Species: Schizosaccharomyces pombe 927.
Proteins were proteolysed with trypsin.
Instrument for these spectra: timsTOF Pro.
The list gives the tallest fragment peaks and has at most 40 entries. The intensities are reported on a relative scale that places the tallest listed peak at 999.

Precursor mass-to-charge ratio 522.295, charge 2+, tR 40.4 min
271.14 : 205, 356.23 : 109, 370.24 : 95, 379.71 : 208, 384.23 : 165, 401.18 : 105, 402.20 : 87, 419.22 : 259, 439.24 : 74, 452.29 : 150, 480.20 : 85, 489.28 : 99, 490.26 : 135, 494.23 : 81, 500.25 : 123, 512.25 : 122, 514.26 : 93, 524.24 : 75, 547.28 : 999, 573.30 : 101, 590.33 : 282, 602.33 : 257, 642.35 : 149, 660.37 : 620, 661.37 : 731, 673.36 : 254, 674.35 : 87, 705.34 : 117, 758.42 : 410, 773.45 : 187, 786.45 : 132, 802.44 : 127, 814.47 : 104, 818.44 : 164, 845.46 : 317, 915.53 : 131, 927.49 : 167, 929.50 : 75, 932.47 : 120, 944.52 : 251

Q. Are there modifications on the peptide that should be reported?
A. Nope.

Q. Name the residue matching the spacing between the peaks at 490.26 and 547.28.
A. Gap of 57.02 observed, consistent with residue mass 57.02 for glycine (G).

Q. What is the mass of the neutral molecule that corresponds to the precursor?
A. Taking the proton mass 1.00728 off the m/z and then multiplying by 2 gives 1042.575 Da.

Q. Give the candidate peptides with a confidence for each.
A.
#1 VGNLIGAGNTK - 99%

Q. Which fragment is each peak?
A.
271.14: b3
356.23: a4
384.23: b4
402.20: y4-NH3
490.26: y5
547.28: y6
642.35: y7-H2O
660.37: y7
773.45: y8
927.49: y10-NH3
944.52: y10
Likely co-fragmented peptide: LSSPATLNSR, 2+, precursor 523.29. Ions: y4 489.28, y5 590.33, y6 661.37, y7 758.42